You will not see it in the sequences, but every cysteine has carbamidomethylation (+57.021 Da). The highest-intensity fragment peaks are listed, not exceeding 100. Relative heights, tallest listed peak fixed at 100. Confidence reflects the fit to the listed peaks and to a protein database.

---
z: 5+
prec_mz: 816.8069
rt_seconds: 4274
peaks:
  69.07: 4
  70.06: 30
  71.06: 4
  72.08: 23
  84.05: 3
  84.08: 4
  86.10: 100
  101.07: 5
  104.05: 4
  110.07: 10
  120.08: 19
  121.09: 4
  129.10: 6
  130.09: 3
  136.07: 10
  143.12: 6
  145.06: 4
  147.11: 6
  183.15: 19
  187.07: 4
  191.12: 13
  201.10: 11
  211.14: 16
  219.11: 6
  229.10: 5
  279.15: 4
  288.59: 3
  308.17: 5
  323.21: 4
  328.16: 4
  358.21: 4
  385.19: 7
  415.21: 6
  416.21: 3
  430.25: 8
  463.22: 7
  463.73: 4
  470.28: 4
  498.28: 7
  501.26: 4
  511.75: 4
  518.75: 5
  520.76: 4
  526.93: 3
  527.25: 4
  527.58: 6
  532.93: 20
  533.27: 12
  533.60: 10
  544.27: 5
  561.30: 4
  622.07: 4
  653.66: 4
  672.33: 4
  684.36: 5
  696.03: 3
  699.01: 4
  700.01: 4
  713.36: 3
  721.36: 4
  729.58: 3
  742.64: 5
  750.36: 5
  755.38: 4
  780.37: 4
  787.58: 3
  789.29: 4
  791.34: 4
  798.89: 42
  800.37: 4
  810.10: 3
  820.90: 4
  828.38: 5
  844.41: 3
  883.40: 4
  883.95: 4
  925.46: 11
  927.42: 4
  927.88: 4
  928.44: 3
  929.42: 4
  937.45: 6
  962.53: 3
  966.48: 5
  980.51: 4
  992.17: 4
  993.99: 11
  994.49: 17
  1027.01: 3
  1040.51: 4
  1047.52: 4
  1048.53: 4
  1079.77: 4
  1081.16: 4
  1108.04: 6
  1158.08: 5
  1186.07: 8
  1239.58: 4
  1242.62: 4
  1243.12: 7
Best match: AFITHGGAN(+0.98)GIYEAIYHGIPMVGIPLFADQPDNIAHMK, fairly confident, 85% or anything else, doubtful, 15%
Mods: deamidation on N9 | Calculated mass: 4079.0074 Da | Mass error: -2.3 ppm | Protein: UDP-glucuronosyltransferase 2B7 (UGT2B7, P16662) | Residues: 370-407 | Neutral mass: 4078.998 Da
Fragment matches: 70.06 is imm. P, 72.08 is imm. V, 84.05 is imm. E-H2O, 84.08 is imm. K-NH3, 86.10 is imm. L/I, 101.07 is imm. Q, 104.05 is imm. M, 110.07 is imm. H, 120.08 is imm. F, 129.10 is y1-H2O+, 130.09 is y1-NH3+, 136.07 is imm. Y, 147.11 is y1+, 183.15 is internal-IP-CO, 191.12 is a2+, 201.10 is b2-H2O+, 211.14 is internal-IP, 219.11 is b2+, 229.10 is internal-PM, 358.21 is internal-PLF, 385.19 is internal-PMVG, 415.21 is y3+, 463.22 is y8++, 511.75 is b11-H2O++, 518.75 is y9-NH3++, 520.76 is b11++, 532.93 is y14+++, 544.27 is internal-PLFAD, 672.33 is internal-PLFADQ, 684.36 is b7+, 750.36 is y13++, 755.38 is b8+, 798.89 is y14++, 883.95 is y16++, 925.46 is y8+, 927.42 is b10+, 928.44 is b18-H2O++, 937.45 is b18++, 993.99 is b19++, 994.49 is b19++ iso1, 1040.51 is b11+, 1047.52 is y19++, 1108.04 is b21++, 1186.07 is b23++, 1239.58 is y11+, 1242.62 is b24++, 1243.12 is b24++ iso1

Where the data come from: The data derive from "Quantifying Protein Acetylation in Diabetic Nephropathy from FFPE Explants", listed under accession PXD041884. The biological material was derived from Homo sapiens. Recorded for this sample: material: kidney explant tissue (formalin-fixed paraffin-embedded); clinical group: non-diabetic control. The digesting enzyme was trypsin. The instrument was 6550 iFunnel Q-TOF LC/MS, and the fragmentation method was CID.